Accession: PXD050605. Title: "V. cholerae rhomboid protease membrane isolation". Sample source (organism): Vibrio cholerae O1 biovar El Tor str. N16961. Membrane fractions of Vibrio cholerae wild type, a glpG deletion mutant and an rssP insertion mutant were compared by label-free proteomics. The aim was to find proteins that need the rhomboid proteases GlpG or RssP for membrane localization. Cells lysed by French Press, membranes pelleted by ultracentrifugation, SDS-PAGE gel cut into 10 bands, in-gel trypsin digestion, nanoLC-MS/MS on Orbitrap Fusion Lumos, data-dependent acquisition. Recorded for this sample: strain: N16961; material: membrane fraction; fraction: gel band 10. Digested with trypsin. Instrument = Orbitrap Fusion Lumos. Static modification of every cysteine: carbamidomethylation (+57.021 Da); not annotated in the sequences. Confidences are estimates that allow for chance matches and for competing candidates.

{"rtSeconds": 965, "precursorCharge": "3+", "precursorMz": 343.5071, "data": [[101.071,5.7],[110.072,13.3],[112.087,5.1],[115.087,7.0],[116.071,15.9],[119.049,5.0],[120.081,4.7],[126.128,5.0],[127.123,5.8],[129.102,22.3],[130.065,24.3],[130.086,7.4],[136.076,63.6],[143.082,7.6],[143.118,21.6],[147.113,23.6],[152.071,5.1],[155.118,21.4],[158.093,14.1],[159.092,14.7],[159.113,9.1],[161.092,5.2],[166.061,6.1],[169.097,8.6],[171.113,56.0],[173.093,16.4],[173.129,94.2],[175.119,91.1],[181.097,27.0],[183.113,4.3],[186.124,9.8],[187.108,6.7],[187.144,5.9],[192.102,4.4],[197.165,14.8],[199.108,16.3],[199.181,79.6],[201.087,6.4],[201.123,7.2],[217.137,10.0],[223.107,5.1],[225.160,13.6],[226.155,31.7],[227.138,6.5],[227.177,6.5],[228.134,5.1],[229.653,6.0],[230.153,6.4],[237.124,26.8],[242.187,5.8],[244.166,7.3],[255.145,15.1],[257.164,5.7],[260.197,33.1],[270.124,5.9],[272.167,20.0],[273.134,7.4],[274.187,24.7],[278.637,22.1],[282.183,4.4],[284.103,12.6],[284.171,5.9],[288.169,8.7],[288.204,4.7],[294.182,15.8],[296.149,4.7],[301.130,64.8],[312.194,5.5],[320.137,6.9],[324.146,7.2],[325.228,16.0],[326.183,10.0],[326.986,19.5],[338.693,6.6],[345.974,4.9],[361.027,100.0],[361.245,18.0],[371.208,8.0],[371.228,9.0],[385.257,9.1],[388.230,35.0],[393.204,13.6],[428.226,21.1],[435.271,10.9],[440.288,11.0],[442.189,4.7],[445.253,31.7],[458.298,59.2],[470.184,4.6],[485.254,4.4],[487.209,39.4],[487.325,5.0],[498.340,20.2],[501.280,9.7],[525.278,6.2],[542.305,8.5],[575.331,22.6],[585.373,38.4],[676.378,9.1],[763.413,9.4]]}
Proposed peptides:
#1 YHWPGNVR, probability 99%
Calculated monoisotopic mass: 1027.4988 Da
Share of listed intensity explained: 26%
Measured neutral mass: 1027.499 Da
Stretches of unproven order: Y1-H2
Assigned peaks: y1 175.12, b2 301.13, imm(Y) 136.08, b3 487.21, y3 388.23, y4 445.25, y2 274.19, y4-NH3 428.23, imm(W) 159.09, y1-NH3 158.09, imm(H) 110.07, y5 542.31, y3-NH3 371.21, a2 273.13, y5-NH3 525.28, y2-NH3 257.16, imm(R-NH3) 112.09